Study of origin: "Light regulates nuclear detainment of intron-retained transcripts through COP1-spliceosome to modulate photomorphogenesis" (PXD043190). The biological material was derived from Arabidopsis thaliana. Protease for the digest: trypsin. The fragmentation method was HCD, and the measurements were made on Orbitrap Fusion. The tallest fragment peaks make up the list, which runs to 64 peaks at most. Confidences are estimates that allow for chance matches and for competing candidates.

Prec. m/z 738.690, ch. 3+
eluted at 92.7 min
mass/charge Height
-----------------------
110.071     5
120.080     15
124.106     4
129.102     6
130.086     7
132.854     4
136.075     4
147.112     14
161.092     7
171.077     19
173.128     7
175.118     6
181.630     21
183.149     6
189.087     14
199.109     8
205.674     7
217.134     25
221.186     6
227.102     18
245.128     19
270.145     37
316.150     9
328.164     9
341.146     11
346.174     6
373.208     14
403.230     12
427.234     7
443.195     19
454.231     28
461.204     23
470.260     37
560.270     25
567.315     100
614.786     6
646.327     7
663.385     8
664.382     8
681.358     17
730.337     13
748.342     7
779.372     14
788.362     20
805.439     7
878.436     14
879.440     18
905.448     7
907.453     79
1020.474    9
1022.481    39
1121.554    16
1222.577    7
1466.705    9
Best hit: STVPFSEPFTVDPENPPPEK (prob. 99%)
Monoisotopic mass: 2213.0528 Da | Matched intensity: 74% | Bond coverage: 11 of 19 | Neutral mass: 2213.048 Da | Residues the ladder does not order: S1-T2, V3-E7, P8-F9, P13-E14, P18-E19
Peak assignments: [(120.080, "F immonium"), (129.102, "y1-18"), (130.086, "y1-17"), (147.112, "y1"), (161.092, "a2"), (171.077, "b2-18"), (189.087, "b2"), (199.109, "EP-28 internal"), (217.134, "PF-28 internal"), (227.102, "EP internal"), (245.128, "PF internal"), (270.145, "b3-18"), (316.150, "TVD internal"), (328.164, "PFT-18 internal"), (341.146, "PEN internal"), (346.174, "PFT internal"), (373.208, "y3"), (454.231, "y8^2+"), (461.204, "PFSE internal"), (470.260, "y4"), (560.270, "PFTVD internal"), (567.315, "y5"), (681.358, "y6"), (730.337, "b7-18"), (748.342, "b7"), (907.453, "y8"), (1022.481, "y9"), (1121.554, "y10"), (1222.577, "y11"), (1466.705, "y13")]